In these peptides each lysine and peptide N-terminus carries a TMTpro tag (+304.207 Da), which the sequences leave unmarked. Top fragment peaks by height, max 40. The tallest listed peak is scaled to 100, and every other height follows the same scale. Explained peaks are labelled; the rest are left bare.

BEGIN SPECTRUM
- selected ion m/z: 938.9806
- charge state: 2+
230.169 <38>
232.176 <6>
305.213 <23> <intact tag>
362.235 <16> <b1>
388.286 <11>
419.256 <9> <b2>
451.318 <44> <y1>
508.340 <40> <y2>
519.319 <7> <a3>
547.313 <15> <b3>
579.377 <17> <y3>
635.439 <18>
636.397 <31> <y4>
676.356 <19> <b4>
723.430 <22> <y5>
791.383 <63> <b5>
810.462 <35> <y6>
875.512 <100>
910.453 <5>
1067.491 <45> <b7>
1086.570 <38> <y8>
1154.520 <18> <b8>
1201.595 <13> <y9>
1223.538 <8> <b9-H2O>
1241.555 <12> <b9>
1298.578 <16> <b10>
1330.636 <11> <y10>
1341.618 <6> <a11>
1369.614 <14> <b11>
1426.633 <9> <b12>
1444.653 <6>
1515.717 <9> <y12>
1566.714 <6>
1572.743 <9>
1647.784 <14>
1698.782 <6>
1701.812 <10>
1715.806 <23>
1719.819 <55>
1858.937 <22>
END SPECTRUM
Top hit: GGQEDFESSGAGK (prob. 99%)
Elemental formula: C67[13C]14H127N17[15N]4O29; Calculated monoisotopic mass: 1875.9460 Da; Neutral mass: 1875.947 Da; Order not shown by the fragments: F6-E7

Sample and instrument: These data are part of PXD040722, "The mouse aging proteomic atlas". Biological source: Mus musculus. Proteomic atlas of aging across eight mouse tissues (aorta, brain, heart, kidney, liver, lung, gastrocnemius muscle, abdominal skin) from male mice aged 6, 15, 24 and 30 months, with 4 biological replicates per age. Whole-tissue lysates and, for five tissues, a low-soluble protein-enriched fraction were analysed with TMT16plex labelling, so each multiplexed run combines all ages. Sample conditions: strain: C57BL/6J; genotype: wild type; mixed in run: ages 6, 15, 24 and 30 months. Enzyme: trypsin. The instrument used was Orbitrap Fusion Lumos.